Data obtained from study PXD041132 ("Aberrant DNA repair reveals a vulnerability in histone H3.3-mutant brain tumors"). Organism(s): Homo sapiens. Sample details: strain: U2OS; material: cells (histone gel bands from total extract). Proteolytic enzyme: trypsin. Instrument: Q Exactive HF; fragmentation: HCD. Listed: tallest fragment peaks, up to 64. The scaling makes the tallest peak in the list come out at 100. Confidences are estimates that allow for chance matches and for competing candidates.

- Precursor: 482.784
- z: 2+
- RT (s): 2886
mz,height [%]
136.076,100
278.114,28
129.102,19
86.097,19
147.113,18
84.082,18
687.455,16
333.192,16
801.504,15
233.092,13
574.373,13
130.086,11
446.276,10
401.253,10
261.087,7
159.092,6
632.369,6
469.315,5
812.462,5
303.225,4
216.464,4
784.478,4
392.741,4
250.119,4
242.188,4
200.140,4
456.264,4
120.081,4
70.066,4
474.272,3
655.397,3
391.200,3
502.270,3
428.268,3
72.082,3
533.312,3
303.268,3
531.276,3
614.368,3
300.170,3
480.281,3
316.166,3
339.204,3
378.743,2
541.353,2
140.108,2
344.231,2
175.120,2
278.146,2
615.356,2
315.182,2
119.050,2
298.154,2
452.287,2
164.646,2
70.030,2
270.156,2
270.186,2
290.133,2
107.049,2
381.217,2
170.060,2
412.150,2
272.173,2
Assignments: {"y1 +K": 147.11, "y2 +W": 333.19, "y3 +L": 446.28, "y4 +K": 574.37, "y5 +I": 687.46, "y5(2+)": 344.23, "y6 +N": 801.50, "y6(2+)": 401.25, "b2 +YN": 278.11, "b3 +I": 391.20, "y1-H2O": 129.10, "y1-NH3": 130.09, "y2-H2O": 315.18, "y2-NH3": 316.17, "y3-H2O": 428.27, "y6-NH3": 784.48, "y6-NH3(2+)": 392.74, "b2-NH3": 261.09, "b4-NH3": 502.27, "b5-H2O": 614.37, "b5-NH3": 615.36, "a2": 250.12, "parent-NH3(2+)": 474.27, "int. IK": 242.19, "int. LW": 300.17, "int. NIKL": 469.32, "int. IKLW": 541.35, "immonium K-NH3": 84.08, "immonium L/I": 86.10, "immonium Y": 136.08, "immonium W": 159.09}
Top hit: YNIKLWK (0.99)
Molecular formula: C48H73N11O10; Calculated monoisotopic mass: 963.5542 Da; Explained intensity: 78%; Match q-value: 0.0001; Neutral mass: 963.553 Da